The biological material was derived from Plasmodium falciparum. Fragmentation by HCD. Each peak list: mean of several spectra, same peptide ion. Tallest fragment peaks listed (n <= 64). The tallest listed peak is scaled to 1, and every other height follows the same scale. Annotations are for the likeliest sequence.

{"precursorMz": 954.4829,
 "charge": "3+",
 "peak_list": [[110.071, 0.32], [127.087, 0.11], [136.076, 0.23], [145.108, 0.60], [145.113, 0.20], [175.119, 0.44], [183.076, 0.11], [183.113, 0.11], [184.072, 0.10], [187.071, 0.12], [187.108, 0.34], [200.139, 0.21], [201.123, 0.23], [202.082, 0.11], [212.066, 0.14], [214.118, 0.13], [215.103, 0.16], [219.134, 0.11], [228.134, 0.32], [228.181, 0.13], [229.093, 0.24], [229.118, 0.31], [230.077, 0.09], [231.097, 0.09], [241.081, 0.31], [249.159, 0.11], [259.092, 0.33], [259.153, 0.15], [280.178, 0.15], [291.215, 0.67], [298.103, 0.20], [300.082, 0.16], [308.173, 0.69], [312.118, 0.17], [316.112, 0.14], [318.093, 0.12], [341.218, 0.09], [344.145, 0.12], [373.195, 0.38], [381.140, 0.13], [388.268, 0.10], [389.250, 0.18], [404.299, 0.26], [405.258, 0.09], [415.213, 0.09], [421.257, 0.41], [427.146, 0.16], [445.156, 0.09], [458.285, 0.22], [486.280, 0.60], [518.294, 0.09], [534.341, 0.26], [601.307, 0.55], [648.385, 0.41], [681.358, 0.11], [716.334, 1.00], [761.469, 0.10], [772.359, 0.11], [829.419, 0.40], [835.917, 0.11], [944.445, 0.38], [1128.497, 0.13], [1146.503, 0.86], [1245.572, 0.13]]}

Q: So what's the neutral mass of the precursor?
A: (m/z − 1.00728) × 3 = 2860.427 Da.

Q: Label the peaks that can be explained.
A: 175.119 y1, 389.250 y3, 518.294 y4, 681.358 y5, 835.917 y12++, 308.173 b1, 421.257 b2, 534.341 b3, 648.385 b4, 761.469 b5, 280.178 a1, 341.218 ILN internal, 136.076 imm(Y), 145.108 intact tag

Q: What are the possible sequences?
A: [iTRAQ4plex]-YILNISNNDSINNEC[Carbamidomethyl]K[iTRAQ4plex]YELTR (99%)

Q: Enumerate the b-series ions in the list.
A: b1, b2, b3, b4 and b5.